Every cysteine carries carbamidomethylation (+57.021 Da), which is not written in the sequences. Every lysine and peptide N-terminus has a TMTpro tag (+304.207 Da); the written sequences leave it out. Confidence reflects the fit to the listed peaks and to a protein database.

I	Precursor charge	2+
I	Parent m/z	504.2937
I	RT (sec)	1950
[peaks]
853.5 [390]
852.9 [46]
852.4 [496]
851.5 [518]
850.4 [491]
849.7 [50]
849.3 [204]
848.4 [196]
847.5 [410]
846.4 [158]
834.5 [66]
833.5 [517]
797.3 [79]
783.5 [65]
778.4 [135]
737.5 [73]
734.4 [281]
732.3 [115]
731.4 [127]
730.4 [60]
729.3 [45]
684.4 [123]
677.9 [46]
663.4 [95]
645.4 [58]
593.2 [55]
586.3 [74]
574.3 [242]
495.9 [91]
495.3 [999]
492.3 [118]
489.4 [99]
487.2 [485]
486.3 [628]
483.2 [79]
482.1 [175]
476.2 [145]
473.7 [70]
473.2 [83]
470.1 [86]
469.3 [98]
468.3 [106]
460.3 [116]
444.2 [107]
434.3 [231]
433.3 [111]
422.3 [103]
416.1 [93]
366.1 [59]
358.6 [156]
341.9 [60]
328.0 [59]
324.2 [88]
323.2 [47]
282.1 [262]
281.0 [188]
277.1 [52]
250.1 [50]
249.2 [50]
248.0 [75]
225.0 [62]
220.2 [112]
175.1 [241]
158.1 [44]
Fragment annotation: 175.1 (y1+) | 460.3 (y4+) | 433.3 (b2+) | 734.4 (b5+) | 833.5 (b6+) | 158.1 (y1-NH3+) | 495.3 (precursor-H2O++) | 834.5 (b6+ 13C)
Candidates, best first:
1) GADVSVR [30%]
2) AGVSDVR [25%]

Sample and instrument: Organism(s): Streptomyces formicae. Conditions of this sample: material: whole-cell biomass; medium: SFM agar; time: 5 days growth. For digestion, trypsin was used. Instrument = Orbitrap Eclipse; fragmentation = CID. Fragments were measured at unit resolution, so match them within 0.5 m/z.